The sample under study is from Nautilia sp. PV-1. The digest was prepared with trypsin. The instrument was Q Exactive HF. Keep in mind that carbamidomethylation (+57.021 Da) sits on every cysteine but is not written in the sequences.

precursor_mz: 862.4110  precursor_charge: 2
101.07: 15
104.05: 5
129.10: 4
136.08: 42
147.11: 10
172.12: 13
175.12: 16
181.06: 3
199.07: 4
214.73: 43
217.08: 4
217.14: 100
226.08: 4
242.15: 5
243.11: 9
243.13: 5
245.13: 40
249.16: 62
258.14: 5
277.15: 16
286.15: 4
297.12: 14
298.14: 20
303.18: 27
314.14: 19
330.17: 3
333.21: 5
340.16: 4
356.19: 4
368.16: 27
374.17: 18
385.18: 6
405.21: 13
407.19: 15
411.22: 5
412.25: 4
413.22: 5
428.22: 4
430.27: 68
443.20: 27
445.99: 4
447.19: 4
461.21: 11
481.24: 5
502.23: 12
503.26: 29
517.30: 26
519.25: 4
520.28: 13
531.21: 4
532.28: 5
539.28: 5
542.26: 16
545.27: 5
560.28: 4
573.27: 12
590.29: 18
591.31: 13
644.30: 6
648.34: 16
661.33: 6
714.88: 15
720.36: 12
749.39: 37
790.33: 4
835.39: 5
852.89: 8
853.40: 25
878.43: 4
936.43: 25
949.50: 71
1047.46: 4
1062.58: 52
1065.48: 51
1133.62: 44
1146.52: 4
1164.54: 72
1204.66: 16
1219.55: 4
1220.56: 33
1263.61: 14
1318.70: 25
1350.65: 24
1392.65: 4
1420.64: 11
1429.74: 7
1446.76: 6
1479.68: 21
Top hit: MIESVVETDEALMEK
Reliability: 0.99
Molecular formula: C72H122N16O28S2
Theoretical neutral mass: 1722.8056 Da
Error: +1.1 ppm
Intensity explained: 38%
Cleavages seen: 12 of 14
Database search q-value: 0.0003
Precursor neutral mass: 1722.807 Da
Residues whose order the peaks leave open: M1-I2, M13-E14
Marked peaks: immonium M at 104.05, y1-H2O at 129.10, y1 at 147.11, a2 at 217.14, b2 at 245.13, y2-H2O at 258.14, internal-IES at 330.17, b3 at 374.17, y3 at 407.19, b4-H2O at 443.20, b4 at 461.21, y4-NH3 at 503.26, y4 at 520.28, a5 at 532.28, b5-H2O at 542.26, b5 at 560.28, y5 at 591.31, y6 at 720.36, y7 at 835.39, precursor-H2O(2+) at 853.40, y8 at 936.43, y9-H2O at 1047.46, y9 at 1065.48, y10 at 1164.54, y11 at 1263.61, y12 at 1350.65, y13 at 1479.68